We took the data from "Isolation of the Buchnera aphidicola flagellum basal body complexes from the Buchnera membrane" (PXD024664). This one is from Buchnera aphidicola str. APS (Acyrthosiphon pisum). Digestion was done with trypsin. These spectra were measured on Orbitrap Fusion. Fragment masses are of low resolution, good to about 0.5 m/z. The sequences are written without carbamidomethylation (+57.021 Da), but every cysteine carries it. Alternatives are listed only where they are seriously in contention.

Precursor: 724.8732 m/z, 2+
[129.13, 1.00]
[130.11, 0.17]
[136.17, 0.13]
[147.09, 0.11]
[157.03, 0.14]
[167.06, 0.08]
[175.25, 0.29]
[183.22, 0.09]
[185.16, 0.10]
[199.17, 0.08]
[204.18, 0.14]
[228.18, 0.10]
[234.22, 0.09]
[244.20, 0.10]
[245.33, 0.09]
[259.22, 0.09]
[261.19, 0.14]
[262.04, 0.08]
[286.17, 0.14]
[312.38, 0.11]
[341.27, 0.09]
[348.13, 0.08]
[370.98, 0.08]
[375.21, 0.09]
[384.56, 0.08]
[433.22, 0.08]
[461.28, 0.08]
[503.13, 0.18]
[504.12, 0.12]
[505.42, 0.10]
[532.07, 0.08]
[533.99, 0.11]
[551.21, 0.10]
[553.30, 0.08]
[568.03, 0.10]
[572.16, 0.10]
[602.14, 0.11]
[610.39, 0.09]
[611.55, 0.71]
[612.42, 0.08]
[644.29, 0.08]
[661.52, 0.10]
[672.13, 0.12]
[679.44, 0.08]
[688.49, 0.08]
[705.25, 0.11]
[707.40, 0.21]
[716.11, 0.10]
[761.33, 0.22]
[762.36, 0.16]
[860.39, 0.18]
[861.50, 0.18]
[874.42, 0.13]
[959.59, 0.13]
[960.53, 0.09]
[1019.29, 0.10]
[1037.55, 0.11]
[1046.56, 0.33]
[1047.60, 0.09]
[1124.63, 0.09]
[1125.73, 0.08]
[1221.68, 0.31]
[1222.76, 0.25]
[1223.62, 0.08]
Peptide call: KVPSYLEENGANK
Probability correct: 80%
Close rivals: KVPSYIEENGANK, probability 20%
The I/L forms fit the peaks equally well.
Observed mass: 1447.732 Da
Ion assignments for the leading candidate: 129.13 y1-H2O, 136.17 imm. Y, 147.09 y1, 228.18 b2, 261.19 y2, 503.13 y5, 611.55 y11++, 688.49 b6, 716.11 p-H2O++, 761.33 y7, 874.42 y8, 1037.55 y9, 1124.63 y10, 1125.73 y10 M+1, 1221.68 y11, 1222.76 y11 M+1